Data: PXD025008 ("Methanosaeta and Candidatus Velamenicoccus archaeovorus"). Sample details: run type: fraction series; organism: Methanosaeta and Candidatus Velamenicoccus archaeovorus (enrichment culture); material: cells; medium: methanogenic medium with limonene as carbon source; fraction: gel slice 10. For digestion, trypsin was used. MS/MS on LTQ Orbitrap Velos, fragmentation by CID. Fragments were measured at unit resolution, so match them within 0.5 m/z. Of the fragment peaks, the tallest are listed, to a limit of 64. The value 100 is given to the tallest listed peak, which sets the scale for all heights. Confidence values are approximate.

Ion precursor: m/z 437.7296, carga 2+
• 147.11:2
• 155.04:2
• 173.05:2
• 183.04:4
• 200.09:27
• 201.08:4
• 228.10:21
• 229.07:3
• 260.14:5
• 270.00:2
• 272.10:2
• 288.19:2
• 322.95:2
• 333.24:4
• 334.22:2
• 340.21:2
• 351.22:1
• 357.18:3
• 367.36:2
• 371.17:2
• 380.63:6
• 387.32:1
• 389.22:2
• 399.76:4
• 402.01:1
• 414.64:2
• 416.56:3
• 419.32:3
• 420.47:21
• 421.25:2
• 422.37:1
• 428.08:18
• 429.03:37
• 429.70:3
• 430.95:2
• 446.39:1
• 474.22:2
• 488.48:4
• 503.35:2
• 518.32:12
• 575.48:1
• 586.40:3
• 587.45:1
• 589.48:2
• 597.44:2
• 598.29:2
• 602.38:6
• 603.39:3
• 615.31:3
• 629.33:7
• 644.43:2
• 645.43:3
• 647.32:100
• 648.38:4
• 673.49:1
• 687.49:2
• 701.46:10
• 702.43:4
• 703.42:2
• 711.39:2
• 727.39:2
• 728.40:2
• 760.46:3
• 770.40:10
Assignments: 147.11 is y1; 260.14 is y2; 518.32 is y4; 647.32 is y5; 760.46 is y6; 228.10 is b2; 357.18 is b3; 615.31 is b5; 728.40 is b6; 629.33 is y5-H2O; 340.21 is b3-NH3; 598.29 is b5-NH3; 200.09 is a2; 429.03 is precursor-H2O++; 648.38 is y5 isotope
Proposed peptide: NLEEELK
Reliability: 99%
Competing matches: n/a
PTMs: none; Elemental formula: C37H63N9O15; Calculated monoisotopic mass: 873.4444 Da; Mass error: +0.3 ppm; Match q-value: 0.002; Precursor neutral mass: 873.445 Da